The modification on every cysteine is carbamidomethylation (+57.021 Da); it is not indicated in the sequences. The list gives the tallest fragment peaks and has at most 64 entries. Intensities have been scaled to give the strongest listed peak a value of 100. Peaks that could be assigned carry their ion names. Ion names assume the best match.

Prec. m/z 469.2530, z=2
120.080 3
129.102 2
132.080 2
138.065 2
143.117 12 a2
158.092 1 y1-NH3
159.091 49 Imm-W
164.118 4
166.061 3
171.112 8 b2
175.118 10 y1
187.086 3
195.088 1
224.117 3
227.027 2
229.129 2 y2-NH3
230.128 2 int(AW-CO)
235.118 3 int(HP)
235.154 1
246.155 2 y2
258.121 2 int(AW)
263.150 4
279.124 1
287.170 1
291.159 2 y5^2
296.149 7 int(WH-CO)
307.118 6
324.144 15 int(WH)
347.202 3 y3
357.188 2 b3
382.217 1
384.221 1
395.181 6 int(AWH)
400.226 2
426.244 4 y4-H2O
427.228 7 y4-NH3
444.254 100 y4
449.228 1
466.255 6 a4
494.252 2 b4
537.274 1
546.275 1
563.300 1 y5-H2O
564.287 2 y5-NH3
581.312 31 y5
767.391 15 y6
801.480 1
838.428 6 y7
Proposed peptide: VAWHPTAR (99%)
Modifications: none | Elemental formula: C43H64N14O10 | Calculated mass: 936.4930 Da | Precursor mass error: -1.6 ppm | Share of listed intensity explained: 86% | Backbone bonds with an ion: 7 of 7 | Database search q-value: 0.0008 | Protein: Coronin-1C (CORO1C, Q9ULV4) | Protein positions: 136-143 | Protein's organism: Homo sapiens | Precursor neutral mass: 936.491 Da | Residues the ladder does not order: none

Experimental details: Sample from Homo sapiens. Recorded for this sample: strain: HepG2-NTCP-K7; material: cell extract; time: 5 min; extract: streptavidin bead pull-down, urea elution. Digestion of the proteins employed trypsin. The peptide ions were fragmented by HCD; the mass spectrometer was Orbitrap Exploris 480.